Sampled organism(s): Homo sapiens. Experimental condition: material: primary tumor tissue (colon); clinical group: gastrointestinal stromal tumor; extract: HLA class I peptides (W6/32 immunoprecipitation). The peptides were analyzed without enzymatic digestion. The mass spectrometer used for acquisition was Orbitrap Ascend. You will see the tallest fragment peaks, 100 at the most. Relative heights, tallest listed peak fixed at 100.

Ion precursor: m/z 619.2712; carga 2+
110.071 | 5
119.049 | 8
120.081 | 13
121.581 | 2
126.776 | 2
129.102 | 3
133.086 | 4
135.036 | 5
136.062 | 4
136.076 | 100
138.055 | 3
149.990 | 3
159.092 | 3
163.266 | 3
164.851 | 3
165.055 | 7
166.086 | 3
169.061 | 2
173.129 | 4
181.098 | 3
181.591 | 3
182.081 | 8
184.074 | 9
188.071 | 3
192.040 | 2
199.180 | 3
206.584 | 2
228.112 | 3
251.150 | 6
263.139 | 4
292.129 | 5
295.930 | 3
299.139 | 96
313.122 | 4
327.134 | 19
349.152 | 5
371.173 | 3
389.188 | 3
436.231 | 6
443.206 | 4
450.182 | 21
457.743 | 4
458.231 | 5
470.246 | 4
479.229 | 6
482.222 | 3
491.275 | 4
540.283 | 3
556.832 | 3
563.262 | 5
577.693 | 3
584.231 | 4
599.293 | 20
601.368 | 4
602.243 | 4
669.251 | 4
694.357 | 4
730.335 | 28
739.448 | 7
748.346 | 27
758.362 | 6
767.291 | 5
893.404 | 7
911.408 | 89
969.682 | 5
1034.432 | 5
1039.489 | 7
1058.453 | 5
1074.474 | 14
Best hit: YYYGQIHMY
Certainty: very high
Formula: C60H76N12O15S
Precursor error: +0.4 ppm
Backbone bonds with an ion: 7 of 8
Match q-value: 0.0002
From protein: Zinc finger protein GLI2 (GLI2, P10070)
Position in protein: 1446-1454
Organism: Homo sapiens
Order taken from the database: G4-Q5
Assigned peaks:
H immonium: 110.071
Y immonium: 136.076
y1+: 182.081
internal IH: 251.150
a2+: 299.139
y2+: 313.122
b2+: 327.134
internal YGQ: 349.152
internal GQIH: 436.231
y3+: 450.182
y4+: 563.262
y6+: 748.346
y7+: 911.408
y8+: 1074.474